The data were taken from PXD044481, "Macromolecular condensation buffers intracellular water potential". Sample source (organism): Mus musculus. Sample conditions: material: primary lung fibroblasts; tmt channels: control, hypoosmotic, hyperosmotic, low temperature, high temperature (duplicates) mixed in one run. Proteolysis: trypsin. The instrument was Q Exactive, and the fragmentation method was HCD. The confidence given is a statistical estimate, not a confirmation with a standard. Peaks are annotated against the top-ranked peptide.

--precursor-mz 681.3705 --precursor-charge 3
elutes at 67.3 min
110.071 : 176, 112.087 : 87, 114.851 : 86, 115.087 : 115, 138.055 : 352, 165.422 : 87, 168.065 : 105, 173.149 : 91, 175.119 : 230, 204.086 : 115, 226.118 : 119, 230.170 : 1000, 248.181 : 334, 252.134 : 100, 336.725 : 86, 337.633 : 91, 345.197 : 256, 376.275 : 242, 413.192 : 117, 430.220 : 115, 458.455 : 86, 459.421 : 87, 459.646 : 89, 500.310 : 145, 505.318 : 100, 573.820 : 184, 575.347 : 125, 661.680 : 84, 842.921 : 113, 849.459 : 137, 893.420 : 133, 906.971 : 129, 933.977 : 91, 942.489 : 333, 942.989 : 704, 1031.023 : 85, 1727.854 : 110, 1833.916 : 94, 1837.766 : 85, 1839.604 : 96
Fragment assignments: 376.275 y_1, 505.318 y_2, 575.347 y_6^2+, 849.459 y_11^2+, 345.197 b_1, 893.420 b_6, 230.170 intact tag
Candidate sequences:
1. (tmt)-DFGSQEASK(tmt)EEK(tmt), very likely, 90%
PTMs: a TMT 6/10/11-plex tag on the N-terminus, a TMT 6/10/11-plex tag on K9 and a TMT 6/10/11-plex tag on K12; Formula: C80[13C]12H147N18[15N]3O30; Monoisotopic mass: 2041.0936 Da; Precursor error: -1.9 ppm; Bonds covered: 4 of 11; Source protein: von Willebrand factor A domain-containing protein 5A (Vwa5a, Q99KC8); Protein's organism: Mus musculus; Neutral mass: 2041.090 Da; Residues whose order the peaks leave open: F2-E6, A7-E10